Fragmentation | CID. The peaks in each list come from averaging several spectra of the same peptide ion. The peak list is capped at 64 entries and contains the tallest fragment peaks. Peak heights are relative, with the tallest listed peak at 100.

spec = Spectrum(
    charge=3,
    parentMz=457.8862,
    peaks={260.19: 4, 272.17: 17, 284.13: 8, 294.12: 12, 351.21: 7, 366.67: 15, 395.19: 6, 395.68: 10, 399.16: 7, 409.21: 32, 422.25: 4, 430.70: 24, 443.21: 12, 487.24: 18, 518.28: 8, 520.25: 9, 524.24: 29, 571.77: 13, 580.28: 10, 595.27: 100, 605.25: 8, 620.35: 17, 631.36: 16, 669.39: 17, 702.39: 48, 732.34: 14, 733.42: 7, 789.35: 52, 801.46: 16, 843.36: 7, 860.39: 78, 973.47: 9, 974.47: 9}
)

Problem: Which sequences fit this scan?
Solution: {"DPWIAGHADFSR": "near certain"}

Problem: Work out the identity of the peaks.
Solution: 284.13 -> int PW, 366.67 -> y6++, 399.16 -> b3, 409.21 -> y3, 430.70 -> y8++, 487.24 -> y9++, 524.24 -> y4, 571.77 -> y10-NH3++, 580.28 -> y10++, 595.27 -> y5, 732.34 -> y6, 789.35 -> y7, 843.36 -> y8-NH3, 860.39 -> y8, 973.47 -> y9, 974.47 -> y9 isotope

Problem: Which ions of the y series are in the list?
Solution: y3, y4, y5, y6, y7, y8, y9 and y10.

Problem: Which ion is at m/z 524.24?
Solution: That's y4 at m/z 524.24, in other words the last 4 residues (DFSR), charge 1+.

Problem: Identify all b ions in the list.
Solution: b3.